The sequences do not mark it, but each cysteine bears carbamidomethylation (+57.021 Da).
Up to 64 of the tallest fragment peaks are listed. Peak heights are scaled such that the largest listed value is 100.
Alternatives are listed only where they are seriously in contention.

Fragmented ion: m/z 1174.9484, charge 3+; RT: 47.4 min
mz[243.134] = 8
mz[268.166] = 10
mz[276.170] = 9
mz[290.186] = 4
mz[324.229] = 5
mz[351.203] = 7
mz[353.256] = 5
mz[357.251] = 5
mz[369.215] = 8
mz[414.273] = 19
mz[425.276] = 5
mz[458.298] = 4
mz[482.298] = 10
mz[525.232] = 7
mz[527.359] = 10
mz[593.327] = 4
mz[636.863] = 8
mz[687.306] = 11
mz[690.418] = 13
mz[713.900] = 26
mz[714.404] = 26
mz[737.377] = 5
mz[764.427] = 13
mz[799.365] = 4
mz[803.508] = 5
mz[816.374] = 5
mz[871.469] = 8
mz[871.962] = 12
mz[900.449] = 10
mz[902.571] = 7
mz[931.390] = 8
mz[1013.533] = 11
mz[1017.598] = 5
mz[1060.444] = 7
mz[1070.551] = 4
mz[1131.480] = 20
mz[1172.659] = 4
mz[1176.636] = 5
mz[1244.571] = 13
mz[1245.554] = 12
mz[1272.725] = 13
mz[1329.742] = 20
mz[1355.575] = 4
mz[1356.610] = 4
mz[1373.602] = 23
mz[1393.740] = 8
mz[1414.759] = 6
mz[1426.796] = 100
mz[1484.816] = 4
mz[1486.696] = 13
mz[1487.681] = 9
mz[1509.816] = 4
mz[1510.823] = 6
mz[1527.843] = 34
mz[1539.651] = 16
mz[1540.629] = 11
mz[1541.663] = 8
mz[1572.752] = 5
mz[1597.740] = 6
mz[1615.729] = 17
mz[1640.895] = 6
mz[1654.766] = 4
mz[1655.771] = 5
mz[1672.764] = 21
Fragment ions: 357.251 (y3) | 414.273 (y4) | 527.359 (y5) | 690.418 (y6) | 803.508 (y7) | 902.571 (y8) | 1017.598 (y9) | 1272.725 (y12) | 636.863 (y12++) | 1329.742 (y13) | 1426.796 (y14) | 713.900 (y14++) | 1527.843 (y15) | 764.427 (y15++) | 816.374 (b7) | 931.390 (b8) | 1060.444 (b9) | 1131.480 (b10) | 1244.571 (b11) | 1373.602 (b12) | 687.306 (b12++) | 1486.696 (b13) | 1615.729 (b14) | 1672.764 (b15) | 1509.816 (y15-H2O) | 1510.823 (y15-NH3) | 1597.740 (b14-H2O) | 799.365 (b14-H2O++) | 243.134 (LE internal) | 268.166 (GPL internal) | 324.229 (PLI internal) | 369.215 (ITPG internal) | 425.276 (PLIT internal) | 525.232 (PGPGTD internal) | 714.404 (y14++ isotope)
Likeliest peptide: KLDDQSEDEALELEGPLITPGPGTDVLYIGPLK
Estimated probability: 99%
Modified residues: none
Elemental formula: C157H252N36O55
Intensity explained: 71%
Bonds covered: 20 of 32
Stretches of unproven order: K1-E7, P16-I18, P22-T24, P31-K33

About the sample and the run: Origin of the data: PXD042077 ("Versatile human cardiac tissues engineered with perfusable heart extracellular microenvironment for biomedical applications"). Taxonomy: Sus scrofa domesticus. Recorded for this sample: material: decellularized heart extracellular matrix hydrogel. Cleavage enzyme: trypsin. MS instrument: Q Exactive HF | fragmentation: HCD.